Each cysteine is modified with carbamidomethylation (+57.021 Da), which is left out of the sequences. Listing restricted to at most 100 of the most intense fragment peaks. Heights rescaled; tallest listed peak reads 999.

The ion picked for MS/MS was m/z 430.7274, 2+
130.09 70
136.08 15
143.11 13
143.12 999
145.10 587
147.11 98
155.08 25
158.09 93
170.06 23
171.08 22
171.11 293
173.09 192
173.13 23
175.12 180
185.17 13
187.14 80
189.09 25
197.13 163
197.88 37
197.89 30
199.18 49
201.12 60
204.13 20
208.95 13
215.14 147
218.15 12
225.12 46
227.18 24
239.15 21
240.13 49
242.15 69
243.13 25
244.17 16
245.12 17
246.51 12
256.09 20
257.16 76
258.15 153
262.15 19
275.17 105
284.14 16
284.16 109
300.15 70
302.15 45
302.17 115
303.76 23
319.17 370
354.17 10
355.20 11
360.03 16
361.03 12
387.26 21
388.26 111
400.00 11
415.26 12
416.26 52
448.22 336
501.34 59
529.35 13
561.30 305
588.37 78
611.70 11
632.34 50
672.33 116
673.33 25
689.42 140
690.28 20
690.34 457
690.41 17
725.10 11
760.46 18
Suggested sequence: GIEIEGSR, firm, 99%
Modifications: none | Monoisotopic mass: 859.4399 Da | Mass error: +0.3 ppm | Matched intensity: 53% | Cleavages seen: 6 of 7 | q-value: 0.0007 | Protein: Dentin sialophosphoprotein (DSPP, F7BYK3) | Residues: 347-354 | Species: Equus caballus | Precursor neutral mass: 859.440 Da
Fragment ions: [(175.12, "y1"), (262.15, "y2"), (319.17, "y3"), (448.22, "y4"), (561.30, "y5"), (690.34, "y6"), (171.11, "b2"), (300.15, "b3"), (158.09, "y1-NH3"), (245.12, "y2-NH3"), (302.15, "y3-NH3"), (672.33, "y6-H2O"), (143.12, "a2"), (215.14, "internal IE-CO"), (225.12, "internal IE-H2O"), (243.13, "internal IE")]
Probably co-isolated: TATSLLQK, charge 2, m/z 431.26; its peaks: y1 147.11, b2 173.09, y2 275.17, y3 388.26, y4 501.34, y5 588.37, y6 689.42, y7 760.46

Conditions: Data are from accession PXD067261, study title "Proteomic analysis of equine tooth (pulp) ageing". Organism(s): Equus caballus. Experimental condition: material: dental pulp of cheek tooth; extract: guanidine hydrochloride extract. Digest: trypsin. Data were collected on Q Exactive HF.